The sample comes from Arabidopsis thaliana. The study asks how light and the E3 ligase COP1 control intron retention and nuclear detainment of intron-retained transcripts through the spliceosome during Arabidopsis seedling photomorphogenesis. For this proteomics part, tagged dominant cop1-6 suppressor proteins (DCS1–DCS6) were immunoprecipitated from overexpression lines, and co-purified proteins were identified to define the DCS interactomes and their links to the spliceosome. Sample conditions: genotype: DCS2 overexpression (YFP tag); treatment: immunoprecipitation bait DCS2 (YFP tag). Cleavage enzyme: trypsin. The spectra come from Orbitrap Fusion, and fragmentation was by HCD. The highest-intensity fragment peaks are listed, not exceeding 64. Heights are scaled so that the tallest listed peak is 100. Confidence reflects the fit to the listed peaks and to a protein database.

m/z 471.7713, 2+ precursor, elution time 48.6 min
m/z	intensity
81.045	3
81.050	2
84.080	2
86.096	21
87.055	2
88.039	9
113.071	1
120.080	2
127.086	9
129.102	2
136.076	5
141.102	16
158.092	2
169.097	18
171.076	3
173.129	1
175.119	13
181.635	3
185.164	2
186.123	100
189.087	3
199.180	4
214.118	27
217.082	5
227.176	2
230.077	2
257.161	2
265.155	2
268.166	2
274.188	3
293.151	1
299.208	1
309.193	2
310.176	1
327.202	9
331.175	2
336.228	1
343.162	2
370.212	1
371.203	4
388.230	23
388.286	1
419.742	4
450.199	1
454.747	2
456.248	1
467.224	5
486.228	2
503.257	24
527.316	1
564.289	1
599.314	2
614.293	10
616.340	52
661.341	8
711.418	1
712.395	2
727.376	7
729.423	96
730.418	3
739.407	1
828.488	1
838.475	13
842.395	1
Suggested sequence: NVLLDNVR, almost certain, 99%
Elemental formula: C40H71N13O13; Calculated mass: 941.5294 Da; Precursor error: -1.5 ppm; Explained intensity: 74%; Cleavages seen: 7 of 7; Measured neutral mass: 941.528 Da
Peak identities: 86.096 [imm(L/I)] | 87.055 [a1] | 88.039 [imm(D)] | 158.092 [y1-NH3] | 175.119 [y1] | 186.123 [a2] | 199.180 [int LL-CO] | 214.118 [b2] | 227.176 [int LL] | 230.077 [int DN] | 257.161 [y2-NH3] | 274.188 [y2] | 299.208 [a3] | 309.193 [b3-H2O] | 310.176 [b3-NH3] | 327.202 [b3] | 343.162 [int LDN] | 371.203 [y3-NH3] | 388.230 [y3] | 456.248 [int LLDN] | 486.228 [y4-NH3] | 503.257 [y4] | 599.314 [y5-NH3] | 616.340 [y5] | 711.418 [y6-H2O] | 712.395 [y6-NH3] | 729.423 [y6] | 828.488 [y7]